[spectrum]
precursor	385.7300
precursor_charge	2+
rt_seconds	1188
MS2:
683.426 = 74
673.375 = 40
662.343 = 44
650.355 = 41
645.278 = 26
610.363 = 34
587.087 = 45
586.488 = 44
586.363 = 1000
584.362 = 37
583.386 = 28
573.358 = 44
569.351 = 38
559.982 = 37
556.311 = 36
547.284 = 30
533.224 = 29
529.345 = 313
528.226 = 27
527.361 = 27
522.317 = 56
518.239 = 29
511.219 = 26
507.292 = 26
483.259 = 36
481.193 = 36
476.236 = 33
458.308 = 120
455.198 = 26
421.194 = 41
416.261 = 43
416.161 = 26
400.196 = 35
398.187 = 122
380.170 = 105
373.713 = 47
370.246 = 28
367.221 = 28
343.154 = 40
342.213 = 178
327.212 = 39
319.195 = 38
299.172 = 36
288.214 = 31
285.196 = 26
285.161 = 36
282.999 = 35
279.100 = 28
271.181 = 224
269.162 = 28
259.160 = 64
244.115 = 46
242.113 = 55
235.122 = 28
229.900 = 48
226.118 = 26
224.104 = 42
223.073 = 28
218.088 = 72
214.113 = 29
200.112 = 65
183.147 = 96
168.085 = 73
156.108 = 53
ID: SPGAAVLR
Reliability: very strong
Elemental formula: C33H59N11O10 | Precursor mass error: +1.0 ppm | Backbone bonds with an ion: 5 of 7 | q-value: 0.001 | Neutral mass: 769.445 Da | Stretches of unproven order: A5-V6, L7-R8
What each peak is: {"458.308": "y4", "529.345": "y5", "586.363": "y6", "683.426": "y7", "342.213": "y7^2", "242.113": "b3", "483.259": "b6", "370.246": "y3-NH3", "224.104": "b3-H2O", "226.118": "int PGA", "299.172": "int GAAV"}

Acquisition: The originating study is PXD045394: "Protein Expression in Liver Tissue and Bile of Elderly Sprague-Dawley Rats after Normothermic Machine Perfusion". The biological material was derived from Rattus norvegicus. Sample conditions: strain: Sprague-Dawley; material: liver tissue. enzyme=trypsin. The measurements were made on impact II.